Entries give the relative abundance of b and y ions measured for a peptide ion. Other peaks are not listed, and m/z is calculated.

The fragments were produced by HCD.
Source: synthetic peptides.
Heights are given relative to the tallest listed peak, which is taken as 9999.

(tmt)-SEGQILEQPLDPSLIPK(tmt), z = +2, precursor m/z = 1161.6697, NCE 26
473.328:9999 y2; 883.581:4699 y6
1114.594:1600 b8; 586.413:1000 y3
1439.758:1000 b11; 744.409:900 b5
986.536:900 b7; 1208.745:800 y9
857.493:700 b6; 446.245:400 b2
631.325:400 b4; 376.276:200 y1
699.497:200 y4; 998.608:200 y7
317.202:100 b1; 1324.731:100 b10
1336.804:100 y10

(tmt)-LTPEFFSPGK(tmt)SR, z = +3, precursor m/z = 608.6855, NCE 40
670.397:9999 b4; 444.302:7499 b2
690.877:7402 y10^2; 343.254:6000 b1
817.466:5000 b5; 773.483:4499 y5
860.515:3701 y6; 577.830:3000 y8^2
387.245:2900 y5^2; 175.119:2600 y1
741.401:2500 y11^2; 1007.584:2400 y7
1380.747:2400 y10; 1154.652:1800 y8
430.761:1400 y6^2; 1283.695:1400 y9
964.534:1000 b6; 825.469:900 b11^2
1051.566:800 b7; 504.295:500 y7^2
676.430:500 y4; 1481.795:500 y11
262.151:400 y2

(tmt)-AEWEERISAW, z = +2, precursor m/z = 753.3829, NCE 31
745.372:9999 b4; 761.394:6664 y6
430.250:4665 b2; 515.761:3999 b6^2
616.329:3332 b3; 874.414:3332 b5
1076.516:3332 y8; 205.097:2666 y1
632.352:2666 y5; 651.338:2666 b9^2
301.207:1999 b1; 615.819:1999 b8^2
1205.559:1999 y9; 276.134:1333 y2
890.437:1333 y7